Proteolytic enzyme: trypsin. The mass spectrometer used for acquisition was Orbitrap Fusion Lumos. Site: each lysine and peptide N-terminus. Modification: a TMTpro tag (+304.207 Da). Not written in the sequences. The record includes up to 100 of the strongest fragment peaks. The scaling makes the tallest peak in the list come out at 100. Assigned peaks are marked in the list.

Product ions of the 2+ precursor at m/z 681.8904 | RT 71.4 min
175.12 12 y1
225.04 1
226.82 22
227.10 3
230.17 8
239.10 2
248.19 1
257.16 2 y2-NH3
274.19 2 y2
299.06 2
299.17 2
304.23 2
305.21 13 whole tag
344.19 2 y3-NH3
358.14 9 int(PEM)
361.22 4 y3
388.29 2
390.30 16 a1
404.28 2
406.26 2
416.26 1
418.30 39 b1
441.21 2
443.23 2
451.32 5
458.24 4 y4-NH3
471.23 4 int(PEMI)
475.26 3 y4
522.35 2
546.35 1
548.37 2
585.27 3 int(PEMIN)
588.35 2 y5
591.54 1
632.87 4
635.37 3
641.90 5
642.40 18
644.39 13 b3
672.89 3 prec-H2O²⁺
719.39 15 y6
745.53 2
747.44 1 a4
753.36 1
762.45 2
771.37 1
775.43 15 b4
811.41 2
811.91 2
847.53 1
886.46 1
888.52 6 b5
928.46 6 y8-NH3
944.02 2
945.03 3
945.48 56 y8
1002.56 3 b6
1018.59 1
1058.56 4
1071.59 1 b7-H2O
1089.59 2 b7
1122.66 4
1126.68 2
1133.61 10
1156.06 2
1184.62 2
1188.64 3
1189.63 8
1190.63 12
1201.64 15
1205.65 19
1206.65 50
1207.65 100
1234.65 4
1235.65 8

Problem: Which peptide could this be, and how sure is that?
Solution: {"LPEMINSVR": "near certain"}